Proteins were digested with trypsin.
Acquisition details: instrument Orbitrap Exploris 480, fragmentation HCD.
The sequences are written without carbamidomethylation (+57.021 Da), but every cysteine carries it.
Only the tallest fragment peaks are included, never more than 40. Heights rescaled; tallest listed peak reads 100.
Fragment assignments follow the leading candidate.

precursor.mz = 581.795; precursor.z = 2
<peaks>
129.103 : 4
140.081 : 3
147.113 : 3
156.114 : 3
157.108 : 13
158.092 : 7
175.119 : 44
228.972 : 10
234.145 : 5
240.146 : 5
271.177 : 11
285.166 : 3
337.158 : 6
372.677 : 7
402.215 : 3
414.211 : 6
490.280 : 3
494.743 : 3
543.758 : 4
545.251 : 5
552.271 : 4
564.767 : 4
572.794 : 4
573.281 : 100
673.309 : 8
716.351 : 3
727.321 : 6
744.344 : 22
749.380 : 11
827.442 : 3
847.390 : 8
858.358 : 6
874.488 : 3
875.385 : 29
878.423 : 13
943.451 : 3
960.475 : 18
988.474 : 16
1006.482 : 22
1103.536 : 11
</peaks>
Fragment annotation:
175.119  y1
490.280  y4
749.380  y6
878.423  y7
1006.482  y8
285.166  b2
414.211  b3
545.251  b4
673.309  b5
337.158  b5(2+)
744.344  b6
372.677  b6(2+)
875.385  b7
988.474  b8
494.743  b8(2+)
157.108  y1-H2O
158.092  y1-NH3
271.177  y2-NH3
402.215  y3-NH3
727.321  b6-NH3
858.358  b7-NH3
716.351  a6
847.390  a7
960.475  a8
572.794  precursor-H2O(2+)
573.281  precursor-NH3(2+)
Matches:
1. RQEMQAMIR | 99%
Molecular formula: C46H83N17O14S2